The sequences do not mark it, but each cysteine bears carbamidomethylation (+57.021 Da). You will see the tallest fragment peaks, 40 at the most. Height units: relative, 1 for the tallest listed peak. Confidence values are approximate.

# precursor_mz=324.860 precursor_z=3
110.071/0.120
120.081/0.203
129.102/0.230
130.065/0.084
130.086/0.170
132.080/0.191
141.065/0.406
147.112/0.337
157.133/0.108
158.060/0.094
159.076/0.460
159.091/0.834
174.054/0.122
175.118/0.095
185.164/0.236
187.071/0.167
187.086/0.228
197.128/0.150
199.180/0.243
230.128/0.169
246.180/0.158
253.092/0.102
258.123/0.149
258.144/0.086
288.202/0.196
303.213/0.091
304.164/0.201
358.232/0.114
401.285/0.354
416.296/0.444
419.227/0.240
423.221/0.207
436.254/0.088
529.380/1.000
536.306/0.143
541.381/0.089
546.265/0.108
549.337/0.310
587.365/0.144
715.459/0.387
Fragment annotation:
m/z 147.112: y(1)
m/z 303.213: y(2)
m/z 416.296: y(3)
m/z 529.380: y(4)
m/z 715.459: y(5)
m/z 358.232: y(5)++
m/z 187.071: b(2)
m/z 129.102: y(1)-H2O
m/z 130.086: y(1)-NH3
m/z 159.076: a(2)
m/z 230.128: int AW-CO
m/z 258.123: int AW
m/z 159.091: imm W
Ranked matches: {"ADAWLLRK": "90%"}
Modified residues: none; Theoretical neutral mass: 971.5553 Da; Bond coverage: 6 of 7; Organism: Homo sapiens; Measured neutral mass: 971.558 Da; Order not fixed by the main ion series: A1-D2

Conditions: The biological source of the sample is Homo sapiens. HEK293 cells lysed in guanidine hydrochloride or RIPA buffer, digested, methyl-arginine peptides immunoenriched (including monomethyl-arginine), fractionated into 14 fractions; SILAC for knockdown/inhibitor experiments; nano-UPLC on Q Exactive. Recorded for this sample: strain: HEK293; material: cells; extract: total proteome; method: SILAC labelling; fraction: 06. Proteins were subjected to digestion with trypsin. MS/MS fragmentation: HCD.